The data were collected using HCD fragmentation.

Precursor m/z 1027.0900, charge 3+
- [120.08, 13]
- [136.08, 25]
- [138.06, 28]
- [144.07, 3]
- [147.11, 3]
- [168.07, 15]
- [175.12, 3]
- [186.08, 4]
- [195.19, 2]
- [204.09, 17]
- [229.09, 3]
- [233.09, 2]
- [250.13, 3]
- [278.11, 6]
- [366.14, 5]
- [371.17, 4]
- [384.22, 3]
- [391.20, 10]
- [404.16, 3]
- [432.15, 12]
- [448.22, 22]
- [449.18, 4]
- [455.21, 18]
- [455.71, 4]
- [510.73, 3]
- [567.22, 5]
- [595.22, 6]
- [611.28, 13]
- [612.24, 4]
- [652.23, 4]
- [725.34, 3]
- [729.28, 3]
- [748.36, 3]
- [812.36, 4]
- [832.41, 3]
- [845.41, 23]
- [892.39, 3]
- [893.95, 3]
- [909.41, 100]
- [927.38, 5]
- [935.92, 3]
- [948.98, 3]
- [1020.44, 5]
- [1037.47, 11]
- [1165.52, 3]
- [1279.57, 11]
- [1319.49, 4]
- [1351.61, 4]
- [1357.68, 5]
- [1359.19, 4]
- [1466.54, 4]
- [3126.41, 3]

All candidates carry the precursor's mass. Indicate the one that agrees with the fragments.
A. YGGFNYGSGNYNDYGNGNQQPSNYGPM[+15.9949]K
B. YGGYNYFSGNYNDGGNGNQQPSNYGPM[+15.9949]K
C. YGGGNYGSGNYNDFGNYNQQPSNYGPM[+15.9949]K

Answer: C
In terms of matched b and y ions, the counts are 12 for A, 12 for B and 16 for C.

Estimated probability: 0.99
Assigned peaks: 120.08 (F immonium), 136.08 (Y immonium), 147.11 (y1), 229.09 (int. GGN), 278.11 (b3), 371.17 (int. NQQ), 384.22 (y4-CH4SO), 391.20 (y3), 432.15 (b5-NH3), 448.22 (y4), 449.18 (b5), 455.21 (y8^2), 510.73 (y9-NH3^2), 595.22 (b6-NH3), 611.28 (y5), 612.24 (b6), 652.23 (b7-NH3), 725.34 (y6), 748.36 (y7-CH4SO), 812.36 (y7), 845.41 (y8-CH4SO), 892.39 (y8-NH3), 909.41 (y8), 1020.44 (y9-NH3), 1037.47 (y9), 1165.52 (y10), 1279.57 (y11), 1319.49 (b13), 1466.54 (b14)